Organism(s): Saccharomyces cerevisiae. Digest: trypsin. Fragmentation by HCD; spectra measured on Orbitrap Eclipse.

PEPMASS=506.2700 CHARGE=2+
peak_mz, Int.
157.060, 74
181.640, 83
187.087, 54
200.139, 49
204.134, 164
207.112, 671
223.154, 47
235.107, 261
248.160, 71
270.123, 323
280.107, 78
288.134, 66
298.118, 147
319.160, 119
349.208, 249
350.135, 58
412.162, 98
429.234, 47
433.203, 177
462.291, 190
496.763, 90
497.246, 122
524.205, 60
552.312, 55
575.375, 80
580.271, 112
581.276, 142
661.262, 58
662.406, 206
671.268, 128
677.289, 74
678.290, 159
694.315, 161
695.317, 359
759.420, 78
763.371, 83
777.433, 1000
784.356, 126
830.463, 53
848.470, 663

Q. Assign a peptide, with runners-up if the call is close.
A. YADSILTTK (0.99)

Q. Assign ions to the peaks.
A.
- 248.160: y2
- 349.208: y3
- 462.291: y4
- 575.375: y5
- 662.406: y6
- 777.433: y7
- 848.470: y8
- 235.107: b2
- 350.135: b3
- 759.420: y7-18
- 830.463: y8-18
- 207.112: a2
- 429.234: DSIL internal

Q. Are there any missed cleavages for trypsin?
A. Count: 0.

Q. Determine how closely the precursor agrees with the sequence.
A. m/z calculated: 506.2715. Resulting error: -2.9 ppm.